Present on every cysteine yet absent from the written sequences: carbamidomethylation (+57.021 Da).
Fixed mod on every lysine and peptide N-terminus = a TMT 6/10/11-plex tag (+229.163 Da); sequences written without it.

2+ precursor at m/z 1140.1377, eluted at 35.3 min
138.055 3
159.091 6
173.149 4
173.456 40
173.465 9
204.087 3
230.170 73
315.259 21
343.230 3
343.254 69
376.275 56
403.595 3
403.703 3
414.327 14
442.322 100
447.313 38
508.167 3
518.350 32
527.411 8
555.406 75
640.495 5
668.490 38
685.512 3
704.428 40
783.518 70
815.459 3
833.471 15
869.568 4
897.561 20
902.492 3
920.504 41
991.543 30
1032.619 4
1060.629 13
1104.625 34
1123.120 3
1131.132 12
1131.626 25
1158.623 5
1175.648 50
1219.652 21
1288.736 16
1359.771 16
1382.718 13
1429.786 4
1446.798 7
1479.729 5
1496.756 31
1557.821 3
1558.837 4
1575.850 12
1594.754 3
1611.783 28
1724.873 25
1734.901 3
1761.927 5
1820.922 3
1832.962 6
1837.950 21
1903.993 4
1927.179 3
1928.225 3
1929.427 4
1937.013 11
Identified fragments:
376.28	y1
447.31	y2
518.35	y3
704.43	y4
833.47	y5
920.50	y6
991.54	y7
1104.63	y8
1219.65	y9
1382.72	y10
1496.76	y11
1611.78	y12
1724.87	y13
1837.95	y14
1937.01	y15
343.25	b1
442.32	b2
555.41	b3
668.49	b4
783.52	b5
897.56	b6
1060.63	b7
1175.65	b8
1288.74	b9
1359.77	b10
1446.80	b11
1575.85	b12
1761.93	b13
1832.96	b14
1903.99	b15
815.46	y5-H2O
902.49	y6-H2O
1479.73	y11-NH3
1594.75	y12-NH3
1820.92	y14-NH3
1158.62	b8-NH3
1429.79	b11-NH3
1557.82	b12-H2O
315.26	a1
414.33	a2
527.41	a3
640.50	a4
869.57	a6
1131.13	precursor-H2O^2
1131.63	precursor-NH3^2
508.17	int. DNYD
159.09	immonium W
230.17	intact tag
1558.84	b12-H2O 13C
Proposed peptides:
1. LVILDNYDLASEWAAK - almost certain, 99%
PTMs: only the fixed ones; Formula: C100[13C]8H169N21[15N]2O30; Theoretical neutral mass: 2278.2615 Da; Precursor error: -0.3 ppm; Matched intensity: 93%; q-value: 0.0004; From protein: Glucosamine-6-phosphate deaminase 2 (GNPDA2, Q8TDQ7); Observed mass: 2278.261 Da; Stretches of unproven order: none

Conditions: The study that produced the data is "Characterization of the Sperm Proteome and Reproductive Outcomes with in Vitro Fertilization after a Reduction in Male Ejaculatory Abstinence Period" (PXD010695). Source species: Homo sapiens. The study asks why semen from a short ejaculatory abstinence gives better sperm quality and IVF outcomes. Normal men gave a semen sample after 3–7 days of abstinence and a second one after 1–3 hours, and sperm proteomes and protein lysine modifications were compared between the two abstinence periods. Recorded for this sample: material: sperm from semen; clinical group: normal. The digest was prepared with trypsin. How were the spectra acquired? On Orbitrap Fusion, using HCD.